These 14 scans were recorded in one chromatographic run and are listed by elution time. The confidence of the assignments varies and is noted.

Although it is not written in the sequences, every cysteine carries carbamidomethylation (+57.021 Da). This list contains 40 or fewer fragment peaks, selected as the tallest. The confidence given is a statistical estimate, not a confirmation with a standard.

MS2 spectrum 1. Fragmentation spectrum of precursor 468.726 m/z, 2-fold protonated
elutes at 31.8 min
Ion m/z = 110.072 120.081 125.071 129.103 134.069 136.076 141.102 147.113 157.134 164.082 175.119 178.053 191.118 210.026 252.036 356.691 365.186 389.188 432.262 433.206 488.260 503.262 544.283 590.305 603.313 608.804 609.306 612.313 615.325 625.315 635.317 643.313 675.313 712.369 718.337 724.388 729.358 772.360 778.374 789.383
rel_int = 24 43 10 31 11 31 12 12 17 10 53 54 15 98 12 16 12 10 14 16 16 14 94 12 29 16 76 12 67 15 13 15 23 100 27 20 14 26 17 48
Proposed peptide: FADGLNN[Deamidated]GK
Conf.: moderate
Close rivals: FADGLN[Deamidated]NGK (very low)
Positional isomers that this scan does not fully resolve.
Observed mass: 935.437 Da
Matched peaks, taking the likeliest candidate: 120.08: imm(F) | 129.10: y1-H2O | 147.11: y1 | 191.12: a2 | 433.21: y4 | 603.31: y6 | 718.34: y7 | 772.36: y8-NH3 | 789.38: y8

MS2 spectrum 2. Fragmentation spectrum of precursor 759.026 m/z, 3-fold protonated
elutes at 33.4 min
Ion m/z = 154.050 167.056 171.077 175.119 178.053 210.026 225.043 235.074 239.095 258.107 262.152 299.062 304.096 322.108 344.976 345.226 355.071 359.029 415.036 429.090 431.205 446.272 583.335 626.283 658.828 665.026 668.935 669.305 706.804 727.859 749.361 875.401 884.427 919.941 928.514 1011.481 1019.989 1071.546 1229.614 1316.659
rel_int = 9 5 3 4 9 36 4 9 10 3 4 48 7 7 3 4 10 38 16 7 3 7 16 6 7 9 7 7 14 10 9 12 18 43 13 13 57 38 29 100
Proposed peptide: SM[Oxidation]SLAAQDHSSAGSSSGLHTGLR selected as M+2
Conf.: very high
Observed mass: 2274.056 Da (M+2 peak)
Matched peaks: 171.08: b2-CH4SO | 175.12: y1 | 235.07: b2 | 258.11: b3-CH4SO | 304.10: b3-H2O | 322.11: b3 | 345.23: y3 | 446.27: y4 | 583.34: y5 | 658.83: y14++ | 875.40: y18-H2O++ | 884.43: y18++ | 919.94: y19++ | 1011.48: y21-NH3++ | 1019.99: y21++ | 1071.55: y11 | 1229.61: y13 | 1316.66: y14

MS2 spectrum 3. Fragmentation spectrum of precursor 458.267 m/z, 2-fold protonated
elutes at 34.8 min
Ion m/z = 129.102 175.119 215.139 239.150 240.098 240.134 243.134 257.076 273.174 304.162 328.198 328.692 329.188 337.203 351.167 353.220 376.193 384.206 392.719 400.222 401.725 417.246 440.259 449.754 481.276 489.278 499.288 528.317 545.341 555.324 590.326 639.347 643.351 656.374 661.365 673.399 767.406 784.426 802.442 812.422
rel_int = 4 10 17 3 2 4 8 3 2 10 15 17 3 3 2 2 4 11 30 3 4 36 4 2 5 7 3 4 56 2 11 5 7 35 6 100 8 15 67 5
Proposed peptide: LEQKLER
Conf.: very high
Observed mass: 914.519 Da | Specificity: one end was not made by the enzyme
Matched peaks: 175.12: y1 | 215.14: a2 | 243.13: b2 | 273.17: y4++ | 304.16: y2 | 328.20: y5-H2O++ | 328.69: y5-NH3++ | 337.20: y5++ | 392.72: y6-H2O++ | 400.22: y3-NH3 | 401.73: y6++ | 417.25: y3 | 449.75: precursor-NH3++ | 481.28: b4-H2O | 499.29: b4 | 528.32: y4-NH3 | 545.34: y4 | 656.37: y5-NH3 | 673.40: y5 | 784.43: y6-H2O | 802.44: y6

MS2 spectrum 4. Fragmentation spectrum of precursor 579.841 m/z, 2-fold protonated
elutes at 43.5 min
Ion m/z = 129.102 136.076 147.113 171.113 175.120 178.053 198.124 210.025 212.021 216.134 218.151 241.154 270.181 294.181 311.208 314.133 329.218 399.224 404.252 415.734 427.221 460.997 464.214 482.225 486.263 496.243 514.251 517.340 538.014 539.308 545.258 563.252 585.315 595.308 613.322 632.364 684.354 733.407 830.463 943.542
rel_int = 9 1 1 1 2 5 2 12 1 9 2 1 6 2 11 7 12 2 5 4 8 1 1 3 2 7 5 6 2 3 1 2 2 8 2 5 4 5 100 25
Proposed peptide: SKLPTDLSVAK
Conf.: very high
Observed mass: 1157.667 Da | Specificity: one end was not made by the enzyme
Matched peaks: 129.10: y1-H2O | 147.11: y1 | 171.11: int VA | 198.12: b2-H2O | 216.13: b2 | 218.15: y2 | 311.21: b3-H2O | 314.13: int PTD | 329.22: b3 | 404.25: y4 | 415.73: y8++ | 427.22: int LPTD | 514.25: int PTDLS | 517.34: y5 | 613.32: int PTDLSV | 632.36: y6 | 733.41: y7 | 830.46: y8 | 943.54: y9

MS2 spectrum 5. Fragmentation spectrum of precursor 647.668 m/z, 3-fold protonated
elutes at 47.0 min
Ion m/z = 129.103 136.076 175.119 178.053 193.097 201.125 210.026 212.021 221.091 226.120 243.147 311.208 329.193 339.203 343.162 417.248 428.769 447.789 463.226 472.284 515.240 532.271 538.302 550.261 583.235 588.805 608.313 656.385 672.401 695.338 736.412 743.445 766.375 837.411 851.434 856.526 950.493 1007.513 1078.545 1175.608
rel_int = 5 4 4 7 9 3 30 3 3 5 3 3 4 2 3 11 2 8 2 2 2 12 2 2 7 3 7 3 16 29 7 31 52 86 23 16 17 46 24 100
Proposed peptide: GYNKSSKPAGIAAYDLER selected as M+1
Conf.: very high
Observed mass: 1939.982 Da (M+1 peak)
Matched peaks: 136.08: imm(Y) | 175.12: y1 | 193.10: a2 | 221.09: b2 | 226.12: int PAG | 243.15: int NK | 339.20: int PAGI | 417.25: y3 | 463.23: b4 | 515.24: y4-NH3 | 532.27: y4 | 550.26: b5 | 695.34: y5 | 766.38: y6 | 837.41: y7 | 851.43: y16-H2O++ | 950.49: y8 | 1007.51: y9 | 1078.55: y10 | 1175.61: y11

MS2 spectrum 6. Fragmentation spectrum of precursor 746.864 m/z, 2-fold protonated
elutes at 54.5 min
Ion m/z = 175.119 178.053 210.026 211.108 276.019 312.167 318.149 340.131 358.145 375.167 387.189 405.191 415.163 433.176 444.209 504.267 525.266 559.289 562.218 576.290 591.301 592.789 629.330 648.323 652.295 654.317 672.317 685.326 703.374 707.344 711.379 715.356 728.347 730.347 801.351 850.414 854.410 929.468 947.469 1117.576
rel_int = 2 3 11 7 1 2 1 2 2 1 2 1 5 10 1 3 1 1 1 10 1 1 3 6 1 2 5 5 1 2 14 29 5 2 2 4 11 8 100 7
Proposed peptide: [Acetyl]-VSM[Oxidation]GLPTTGSVEEK
Conf.: high
Observed mass: 1491.713 Da
Matched peaks: 211.11: b2-H2O | 318.15: int M[Oxidation]GL | 358.15: b3-H2O | 387.19: y3-H2O | 415.16: b4-H2O | 433.18: b4 | 444.21: int PTTGS | 504.27: y4 | 559.29: y11++ | 591.30: y5 | 648.32: y6 | 850.41: y8 | 929.47: y9-H2O | 947.47: y9 | 1117.58: y11

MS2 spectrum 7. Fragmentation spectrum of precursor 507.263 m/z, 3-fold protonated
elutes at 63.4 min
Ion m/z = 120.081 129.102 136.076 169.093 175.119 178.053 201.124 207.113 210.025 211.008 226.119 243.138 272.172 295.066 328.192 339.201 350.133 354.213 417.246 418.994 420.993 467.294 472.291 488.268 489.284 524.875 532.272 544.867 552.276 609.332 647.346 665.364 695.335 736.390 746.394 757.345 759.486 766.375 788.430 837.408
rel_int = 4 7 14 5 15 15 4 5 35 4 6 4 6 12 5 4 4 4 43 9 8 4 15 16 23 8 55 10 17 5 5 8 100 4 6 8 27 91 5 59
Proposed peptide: [Acetyl]-SSKPAGIAAYDLER
Conf.: very low
Observed mass: 1518.767 Da
Matched peaks: 136.08: imm(Y) | 175.12: y1 | 226.12: int PAG | 339.20: int PAGI | 350.13: int AYD | 354.21: int KPAG | 417.25: y3 | 532.27: y4 | 552.28: b11++ | 665.36: b7-H2O | 695.34: y5 | 736.39: b8-H2O | 766.38: y6 | 837.41: y7

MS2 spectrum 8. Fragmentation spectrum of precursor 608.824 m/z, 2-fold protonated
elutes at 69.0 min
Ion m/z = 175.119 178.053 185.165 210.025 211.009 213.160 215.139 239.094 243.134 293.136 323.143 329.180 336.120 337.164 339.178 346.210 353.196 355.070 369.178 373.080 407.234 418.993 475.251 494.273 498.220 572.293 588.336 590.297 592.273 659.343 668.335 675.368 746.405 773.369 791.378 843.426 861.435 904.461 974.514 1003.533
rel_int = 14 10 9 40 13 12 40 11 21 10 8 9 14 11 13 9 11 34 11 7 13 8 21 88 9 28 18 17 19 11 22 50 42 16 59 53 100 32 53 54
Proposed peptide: ELLS[Formyl]ASLEQAK
Conf.: high
Observed mass: 1215.633 Da
Matched peaks: 215.14: a2 | 243.13: b2 | 329.18: y3-NH3 | 346.21: y3 | 475.25: y4 | 588.34: y5 | 675.37: y6 | 746.41: y7 | 843.43: y8-H2O | 861.44: y8 | 974.51: y9

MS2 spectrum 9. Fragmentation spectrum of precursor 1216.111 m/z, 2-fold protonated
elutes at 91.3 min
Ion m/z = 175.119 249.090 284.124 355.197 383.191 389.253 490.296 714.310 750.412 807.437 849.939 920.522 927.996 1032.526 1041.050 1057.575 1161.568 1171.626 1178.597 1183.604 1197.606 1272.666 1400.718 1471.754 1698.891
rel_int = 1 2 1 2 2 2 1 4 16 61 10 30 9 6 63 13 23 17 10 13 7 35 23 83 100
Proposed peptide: TM[Oxidation]TPEGVGGIAQTNHLGPYTLTR selected as M+1
Conf.: very high
Observed mass: 2430.207 Da (M+1 peak)
Matched peaks: 175.12: y1 | 249.09: b2 | 284.12: int PEG | 383.19: b4-CH4SO | 389.25: y3 | 490.30: y4 | 714.31: b7-H2O | 750.41: y6 | 807.44: y7 | 849.94: y16++ | 920.52: y8 | 928.00: y18++ | 1032.53: y20-NH3++ | 1041.05: y20++ | 1057.58: y9 | 1171.63: y10 | 1183.60: precursor-CH4SO++ | 1272.67: y11 | 1400.72: y12 | 1471.75: y13 | 1698.89: y16

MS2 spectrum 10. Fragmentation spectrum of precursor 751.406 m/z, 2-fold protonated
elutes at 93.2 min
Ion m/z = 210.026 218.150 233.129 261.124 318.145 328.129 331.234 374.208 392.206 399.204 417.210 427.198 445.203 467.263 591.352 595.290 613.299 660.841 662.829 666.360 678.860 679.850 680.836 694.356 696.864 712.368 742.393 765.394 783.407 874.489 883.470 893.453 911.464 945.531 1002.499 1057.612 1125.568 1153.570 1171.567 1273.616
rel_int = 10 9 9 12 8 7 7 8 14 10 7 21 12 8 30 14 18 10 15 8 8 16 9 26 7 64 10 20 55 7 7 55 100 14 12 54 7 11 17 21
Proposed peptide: KVGDVLEAIEGGADK selected as M+1
Conf.: low
Observed mass: 1500.797 Da (M+1 peak)
Matched peaks: 742.39: precursor-NH3++ | 1002.50: y10 | 1273.62: y13

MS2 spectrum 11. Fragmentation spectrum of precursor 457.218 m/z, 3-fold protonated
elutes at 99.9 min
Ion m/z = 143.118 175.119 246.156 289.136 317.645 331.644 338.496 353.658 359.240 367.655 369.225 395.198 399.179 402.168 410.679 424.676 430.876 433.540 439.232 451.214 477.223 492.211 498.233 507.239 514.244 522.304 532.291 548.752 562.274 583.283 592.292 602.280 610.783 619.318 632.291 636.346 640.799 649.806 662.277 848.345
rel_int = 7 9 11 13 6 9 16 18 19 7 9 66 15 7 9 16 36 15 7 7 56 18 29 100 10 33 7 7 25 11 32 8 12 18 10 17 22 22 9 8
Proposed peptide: ADGIPIENYIAR plus a calcium ion in place of two protons (+37.947 Da), site not determined
Conf.: high
Observed mass: 1368.632 Da
Matched peaks: 175.12: y1 | 246.16: y2 | 359.24: y3 | 395.20: y10+++ | 402.17: y6++ | 433.54: y11+++ | 451.21: precursor-H2O+++ | 498.23: y8-H2O++ | 507.24: y8++ | 522.30: y4 | 583.28: y10-H2O++ | 592.29: y10++ | 619.32: y5-NH3 | 636.35: y5 | 640.80: y11-H2O++ | 649.81: y11++ | 848.35: b8

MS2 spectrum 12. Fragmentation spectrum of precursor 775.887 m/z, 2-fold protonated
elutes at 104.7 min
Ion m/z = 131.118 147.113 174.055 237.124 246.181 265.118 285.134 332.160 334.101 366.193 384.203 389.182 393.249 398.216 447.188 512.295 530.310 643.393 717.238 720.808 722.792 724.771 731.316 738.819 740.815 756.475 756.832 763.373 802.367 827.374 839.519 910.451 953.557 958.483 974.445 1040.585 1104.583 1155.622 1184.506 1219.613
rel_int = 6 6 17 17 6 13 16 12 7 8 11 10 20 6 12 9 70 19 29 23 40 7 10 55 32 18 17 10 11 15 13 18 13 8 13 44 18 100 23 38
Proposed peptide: LW[Dioxidation]DSNM[Oxidation]LIHFVK
Conf.: high
Observed mass: 1549.759 Da
Matched peaks: 147.11: y1 | 246.18: y2 | 332.16: b2 | 384.20: int HFV | 393.25: y3 | 398.22: int IHF | 447.19: b3 | 512.30: y4-H2O | 530.31: y4 | 643.39: y5 | 756.48: y6 | 839.52: y7-CH4SO | 953.56: y8-CH4SO | 1040.59: y9-CH4SO | 1104.58: y9 | 1155.62: y10-CH4SO | 1219.61: y10

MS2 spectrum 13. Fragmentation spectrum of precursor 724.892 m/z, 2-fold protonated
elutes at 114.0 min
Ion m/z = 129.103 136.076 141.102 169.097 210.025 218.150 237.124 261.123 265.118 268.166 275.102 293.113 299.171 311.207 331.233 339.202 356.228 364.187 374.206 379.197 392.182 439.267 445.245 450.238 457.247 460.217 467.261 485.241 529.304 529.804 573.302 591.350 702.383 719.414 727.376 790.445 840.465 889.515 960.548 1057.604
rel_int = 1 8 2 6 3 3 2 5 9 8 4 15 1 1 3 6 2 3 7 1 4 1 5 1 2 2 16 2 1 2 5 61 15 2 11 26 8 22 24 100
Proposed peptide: [Formyl]-TYVPAVAQPYIAK
Conf.: moderate
Close rivals: T[Formyl]YVPAVAQPYIAK (very low)
Positional isomers that this scan does not fully resolve.
Observed mass: 1447.769 Da
Matched peaks, taking the likeliest candidate: 129.10: y1-H2O | 136.08: imm(Y) | 141.10: int PA-CO | 169.10: int PA | 218.15: y2 | 261.12: int PY | 265.12: a2 | 268.17: int VPA | 275.10: b2-H2O | 293.11: b2 | 299.17: int VAQ | 331.23: y3 | 339.20: int PAVA | 364.19: a3 | 374.21: int PYI | 392.18: b3 | 445.25: int PYIA | 460.22: int AQPY | 467.26: int PAVAQ | 529.30: y10++ | 591.35: y5 | 702.38: y6-NH3 | 719.41: y6 | 790.45: y7 | 889.52: y8 | 960.55: y9 | 1057.60: y10

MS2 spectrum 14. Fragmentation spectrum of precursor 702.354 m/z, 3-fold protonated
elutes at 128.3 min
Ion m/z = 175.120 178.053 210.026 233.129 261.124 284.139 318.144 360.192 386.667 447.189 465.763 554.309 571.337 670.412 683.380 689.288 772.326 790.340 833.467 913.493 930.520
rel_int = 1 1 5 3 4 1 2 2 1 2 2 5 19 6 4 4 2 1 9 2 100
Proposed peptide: VW[Dioxidation]EQNTQGSIPYVPWLR
Conf.: high
Observed mass: 2104.040 Da
Matched peaks: 175.12: y1 | 233.13: int PY-CO | 261.12: int PY | 284.14: int PW | 318.14: b2 | 360.19: int PYV | 447.19: b3 | 465.76: y7++ | 554.31: y4-NH3 | 571.34: y4 | 670.41: y5 | 689.29: b5 | 772.33: b6-H2O | 790.34: b6 | 833.47: y6 | 913.49: y7-NH3 | 930.52: y7

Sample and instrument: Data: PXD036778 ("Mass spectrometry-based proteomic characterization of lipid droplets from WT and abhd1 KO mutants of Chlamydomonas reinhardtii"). The sample was taken from Chlamydomonas reinhardtii. Conditions of this sample: material: isolated lipid droplets; treatment: nitrogen starvation; genotype: wild type. Peptides were generated by digestion with trypsin. Instrument for these spectra: Q Exactive HF.